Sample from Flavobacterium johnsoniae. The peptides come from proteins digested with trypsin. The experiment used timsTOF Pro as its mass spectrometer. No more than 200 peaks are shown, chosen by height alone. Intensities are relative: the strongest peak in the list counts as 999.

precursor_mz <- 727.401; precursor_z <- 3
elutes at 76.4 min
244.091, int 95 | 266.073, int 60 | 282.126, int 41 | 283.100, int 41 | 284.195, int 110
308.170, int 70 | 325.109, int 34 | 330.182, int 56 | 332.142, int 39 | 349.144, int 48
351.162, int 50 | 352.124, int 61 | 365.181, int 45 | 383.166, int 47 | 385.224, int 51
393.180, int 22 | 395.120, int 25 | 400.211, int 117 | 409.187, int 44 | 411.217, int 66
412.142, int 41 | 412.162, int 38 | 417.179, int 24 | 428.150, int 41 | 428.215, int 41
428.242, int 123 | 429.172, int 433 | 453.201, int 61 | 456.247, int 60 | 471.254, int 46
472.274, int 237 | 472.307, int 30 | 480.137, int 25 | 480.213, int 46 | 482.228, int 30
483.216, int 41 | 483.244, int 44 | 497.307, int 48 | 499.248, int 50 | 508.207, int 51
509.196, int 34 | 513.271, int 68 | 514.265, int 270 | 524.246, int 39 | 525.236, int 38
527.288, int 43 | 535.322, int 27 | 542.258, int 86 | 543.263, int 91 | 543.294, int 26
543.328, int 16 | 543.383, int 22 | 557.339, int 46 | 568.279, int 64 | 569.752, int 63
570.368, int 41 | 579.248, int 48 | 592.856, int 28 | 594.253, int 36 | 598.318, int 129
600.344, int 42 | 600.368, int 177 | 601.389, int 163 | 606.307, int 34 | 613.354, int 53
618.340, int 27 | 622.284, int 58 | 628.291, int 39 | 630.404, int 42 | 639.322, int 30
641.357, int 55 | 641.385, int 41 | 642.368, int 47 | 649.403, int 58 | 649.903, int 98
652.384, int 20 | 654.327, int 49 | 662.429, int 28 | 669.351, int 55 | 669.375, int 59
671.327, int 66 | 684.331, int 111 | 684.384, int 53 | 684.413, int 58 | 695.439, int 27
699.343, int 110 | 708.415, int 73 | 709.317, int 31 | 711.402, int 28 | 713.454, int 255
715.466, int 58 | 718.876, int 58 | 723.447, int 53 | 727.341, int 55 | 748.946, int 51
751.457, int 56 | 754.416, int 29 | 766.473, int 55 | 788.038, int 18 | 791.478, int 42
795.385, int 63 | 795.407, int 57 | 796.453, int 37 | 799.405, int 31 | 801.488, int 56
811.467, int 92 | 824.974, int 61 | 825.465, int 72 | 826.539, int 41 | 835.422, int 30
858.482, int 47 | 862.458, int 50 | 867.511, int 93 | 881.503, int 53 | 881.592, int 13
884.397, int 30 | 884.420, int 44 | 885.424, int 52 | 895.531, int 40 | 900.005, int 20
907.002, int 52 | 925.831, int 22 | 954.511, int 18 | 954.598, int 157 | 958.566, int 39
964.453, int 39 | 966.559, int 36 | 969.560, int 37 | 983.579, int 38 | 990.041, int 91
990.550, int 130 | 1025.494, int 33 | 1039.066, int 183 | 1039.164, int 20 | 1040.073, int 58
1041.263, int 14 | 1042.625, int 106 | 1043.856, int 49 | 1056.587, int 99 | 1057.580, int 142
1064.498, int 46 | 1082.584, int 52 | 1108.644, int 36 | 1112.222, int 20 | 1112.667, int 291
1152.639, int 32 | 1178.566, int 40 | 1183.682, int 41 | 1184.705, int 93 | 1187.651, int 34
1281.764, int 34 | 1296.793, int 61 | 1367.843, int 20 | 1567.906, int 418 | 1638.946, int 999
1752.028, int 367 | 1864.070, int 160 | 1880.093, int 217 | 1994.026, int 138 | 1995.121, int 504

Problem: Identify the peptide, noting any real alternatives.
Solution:
1. NADQIAAEALAASQILKPVEK (prob. 99%)

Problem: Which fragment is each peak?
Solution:
1638.95  y16
1995.12  y19
429.17  b4
1567.91  y15
1752.03  y17
1112.67  y10
514.27  a5
713.45  y6
472.27  y4
1880.09  y18
600.37  y5
954.60  y8
684.33  b7
244.09  int(DQ)
867.51  y17-18(2+)
811.47  y16-17(2+)
542.26  b5
1296.79  y12
684.41  y13(2+)
748.95  y14(2+)
884.42  b9
283.10  b3-18
412.14  b4-17
428.22  int(ADQI)
826.54  y7
1183.68  y11
524.25  b5-18
525.24  b5-17
695.44  y6-18
1367.84  y13

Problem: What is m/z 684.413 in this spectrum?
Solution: Identity of m/z 684.413: y13(2+) - the last 13 residues (ALAASQILKPVEK), charge 2+.

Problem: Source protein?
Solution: Protein involved in gliding motility RemB (SAMN05444388_101257, A0A1M5G520), residues 138 to 158.

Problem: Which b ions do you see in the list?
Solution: b4, b5, b7 and b9.